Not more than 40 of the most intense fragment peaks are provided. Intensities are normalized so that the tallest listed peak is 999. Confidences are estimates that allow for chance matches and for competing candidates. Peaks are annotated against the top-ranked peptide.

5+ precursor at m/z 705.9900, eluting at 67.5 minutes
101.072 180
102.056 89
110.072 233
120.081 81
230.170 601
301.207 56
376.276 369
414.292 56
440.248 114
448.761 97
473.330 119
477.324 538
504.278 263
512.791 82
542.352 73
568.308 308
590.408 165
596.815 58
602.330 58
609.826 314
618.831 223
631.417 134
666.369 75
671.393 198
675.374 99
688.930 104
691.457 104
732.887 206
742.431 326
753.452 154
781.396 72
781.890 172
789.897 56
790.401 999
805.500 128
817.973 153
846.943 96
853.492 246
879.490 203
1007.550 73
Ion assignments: 376.276 = y1 +K[+229.1629], 477.324 = y2 +T, 590.408 = y3 +L, 691.457 = y4 +T, 805.500 = y5 +N, 631.417 = y7 2+ +K[+229.1629]V, 688.930 = y8 2+ +D, 753.452 = y9 2+ +E, 817.973 = y10 2+ +E, 853.492 = y11 2+ +A, 301.207 = b1 +[+229.1629]-A, 414.292 = b2 +L, 542.352 = b3 +Q, 671.393 = b4 +E, 742.431 = b5 +A, 879.490 = b6 +H, 440.248 = b6 2+, 1007.550 = b7 +Q, 504.278 = b7 2+, 568.308 = b8 2+ +Q, 618.831 = b9 2+ +T, 675.374 = b10 2+ +L, 732.887 = b11 2+ +D, 790.401 = b12 2+ +D, 846.943 = b13 2+ +L, 609.826 = b9-H2O 2+, 666.369 = b10-H2O 2+, 781.396 = b12-H2O 2+, 781.890 = b12-NH3 2+, 101.072 = immonium Q, 102.056 = immonium E, 110.072 = immonium H, 230.170 = intact tag
Proposed peptide: [+229.1629]-ALQEAHQQTLDDLQAEEDK[+229.1629]VNTLTK[+229.1629]
Probability: 99%
Alternatives: none found
Modified residues: a TMT 6/10/11-plex tag on the N-terminus, a TMT 6/10/11-plex tag on K19 and a TMT 6/10/11-plex tag on K25 | Formula: C143[13C]12H256N37[15N]3O52 | Intensity explained: 93% | Cleavages seen: 23 of 24

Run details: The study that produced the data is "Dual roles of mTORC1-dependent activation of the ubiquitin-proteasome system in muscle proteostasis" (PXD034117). In terms of species, the sample is from Mus musculus. Recorded for this sample: material: skeletal muscle. enzyme=trypsin. The measurements were made on Q Exactive HF.